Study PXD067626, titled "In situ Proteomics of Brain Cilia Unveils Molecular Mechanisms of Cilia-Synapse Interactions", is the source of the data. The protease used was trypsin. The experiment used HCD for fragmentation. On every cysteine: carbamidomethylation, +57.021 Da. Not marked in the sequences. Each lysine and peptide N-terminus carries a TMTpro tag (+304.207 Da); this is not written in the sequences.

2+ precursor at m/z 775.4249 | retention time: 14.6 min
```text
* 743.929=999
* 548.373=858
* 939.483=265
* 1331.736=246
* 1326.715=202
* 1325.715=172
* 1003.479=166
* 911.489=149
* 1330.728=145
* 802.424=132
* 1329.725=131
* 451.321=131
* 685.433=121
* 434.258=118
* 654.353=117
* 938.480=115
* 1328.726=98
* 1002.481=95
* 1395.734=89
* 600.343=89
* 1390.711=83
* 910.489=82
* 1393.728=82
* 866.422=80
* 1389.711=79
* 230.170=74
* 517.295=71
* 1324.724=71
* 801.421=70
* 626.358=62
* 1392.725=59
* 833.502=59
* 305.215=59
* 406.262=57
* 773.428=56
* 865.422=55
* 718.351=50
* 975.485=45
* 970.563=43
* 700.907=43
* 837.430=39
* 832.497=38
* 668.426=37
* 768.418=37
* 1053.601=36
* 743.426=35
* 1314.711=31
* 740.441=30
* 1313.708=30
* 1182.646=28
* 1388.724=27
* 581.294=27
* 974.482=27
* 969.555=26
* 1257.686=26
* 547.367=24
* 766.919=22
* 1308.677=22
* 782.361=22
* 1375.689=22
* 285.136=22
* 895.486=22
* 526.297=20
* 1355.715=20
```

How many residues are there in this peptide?
Residues: 7.

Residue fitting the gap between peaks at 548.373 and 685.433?
The two peaks differ by 137.060; this matches histidine (H), residue mass 137.059.

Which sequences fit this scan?
EM[+15.9949]HFHPK (very high)

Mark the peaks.
451.321 is y1, 548.373 is y2, 685.433 is y3, 832.497 is y4, 969.555 is y5, 434.258 is b1, 581.294 is b2, 718.351 is b3, 865.422 is b4, 1002.481 is b5, 517.295 is b2-CH4SO, 654.353 is b3-CH4SO, 801.421 is b4-CH4SO, 938.480 is b5-CH4SO, 406.262 is a1, 837.430 is a4, 974.482 is a5, 743.426 is p-CH4SO++, 766.919 is p-NH3++, 305.215 is whole tag

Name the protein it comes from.
Pyruvate carboxylase, mitochondrial (Pc, Q05920), residues 1097 to 1103 (not unique: other genes encoding it, 1).

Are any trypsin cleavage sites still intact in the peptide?
No site was missed.